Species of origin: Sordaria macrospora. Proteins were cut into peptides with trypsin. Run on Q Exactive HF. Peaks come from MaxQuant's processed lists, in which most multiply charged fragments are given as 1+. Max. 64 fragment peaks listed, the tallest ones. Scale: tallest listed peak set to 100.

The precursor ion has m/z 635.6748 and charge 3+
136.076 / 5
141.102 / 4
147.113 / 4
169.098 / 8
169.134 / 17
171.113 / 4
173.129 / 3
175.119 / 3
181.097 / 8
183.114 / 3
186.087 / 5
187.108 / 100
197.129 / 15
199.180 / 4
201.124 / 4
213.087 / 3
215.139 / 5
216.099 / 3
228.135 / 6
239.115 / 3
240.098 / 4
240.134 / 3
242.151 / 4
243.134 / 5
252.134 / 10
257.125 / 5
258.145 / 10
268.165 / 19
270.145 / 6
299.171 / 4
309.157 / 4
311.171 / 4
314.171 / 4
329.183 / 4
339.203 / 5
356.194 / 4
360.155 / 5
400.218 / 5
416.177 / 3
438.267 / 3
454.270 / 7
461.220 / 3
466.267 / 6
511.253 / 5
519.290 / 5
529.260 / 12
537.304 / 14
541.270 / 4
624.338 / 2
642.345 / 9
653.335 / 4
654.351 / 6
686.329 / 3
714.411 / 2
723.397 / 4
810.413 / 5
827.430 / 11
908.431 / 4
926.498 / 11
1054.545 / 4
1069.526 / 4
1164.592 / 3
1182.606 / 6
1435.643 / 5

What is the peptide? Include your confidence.
* LSQAELGQVQQPTAPVAPA | 0.99

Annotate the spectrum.
- 187.11: y2
- 258.15: y3
- 454.27: y5
- 723.40: y8
- 201.12: b2
- 329.18: b3
- 400.22: b4
- 529.26: b5
- 642.35: b6
- 827.43: b8
- 926.50: b9
- 1054.55: b10
- 1182.61: b11
- 169.10: y2-H2O
- 240.13: y3-H2O
- 339.20: y4-H2O
- 183.11: b2-H2O
- 311.17: b3-H2O
- 511.25: b5-H2O
- 624.34: b6-H2O
- 810.41: b8-NH3
- 1164.59: b11-H2O
- 173.13: a2
- 169.13: internal PV-CO
- 171.11: internal LG
- 186.09: internal GQ
- 197.13: internal PV
- 215.14: internal EL-CO
- 216.10: internal SQ
- 228.14: internal QV
- 243.13: internal EL
- 252.13: internal PTA-H2O
- 257.13: internal QQ
- 268.17: internal APV
- 270.15: internal PTA
- 299.17: internal LGQ
- 314.17: internal AEL
- 356.19: internal QVQ
- 416.18: internal SQAE
- 466.27: internal PTAPV
- 537.30: internal PTAPVA

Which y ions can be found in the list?
y2, y3, y5 and y8.

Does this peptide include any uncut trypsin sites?
There are none.

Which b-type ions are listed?
b2, b3, b4, b5, b6, b8, b9, b10 and b11.

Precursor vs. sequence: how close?
m/z (calc) = 635.6741; error = +1.2 ppm.